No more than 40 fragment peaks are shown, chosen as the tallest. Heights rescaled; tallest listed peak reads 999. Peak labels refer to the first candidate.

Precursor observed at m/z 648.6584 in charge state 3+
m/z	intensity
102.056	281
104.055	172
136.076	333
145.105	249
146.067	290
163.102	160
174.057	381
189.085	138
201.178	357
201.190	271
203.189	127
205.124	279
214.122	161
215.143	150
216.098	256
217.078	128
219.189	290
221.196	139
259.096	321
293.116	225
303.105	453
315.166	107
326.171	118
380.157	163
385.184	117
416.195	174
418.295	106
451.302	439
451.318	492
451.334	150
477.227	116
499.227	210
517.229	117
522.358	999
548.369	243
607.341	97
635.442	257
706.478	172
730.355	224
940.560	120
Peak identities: E immonium 102.06, M immonium 104.06, Y immonium 136.08, b1 174.06, b2 303.11, internal TNV 315.17, y1 451.32, b4-H2O 499.23, b4 517.23, y2 522.36, y3 635.44, y4 706.48, b6 730.36
Ranking:
#1 [Acetyl]-MEITNVSEYEAIAK[iTRAQ8plex] (confidence 99%)
Theoretical neutral mass: 1942.9864 Da
Intensity explained: 44%
Bonds covered: 8 of 13
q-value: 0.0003
Neutral mass: 1942.953 Da
Residues whose order the peaks leave open: I3-T4, N5-V6, S7-E10

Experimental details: Organism(s): Arachis hypogaea. Recorded for this sample: run type: fraction series; material: shell; extract: high-pH reversed-phase peptide fraction; itraq channels: mixed treatment conditions. The enzyme used for digestion was trypsin. MS used: TripleTOF 5600.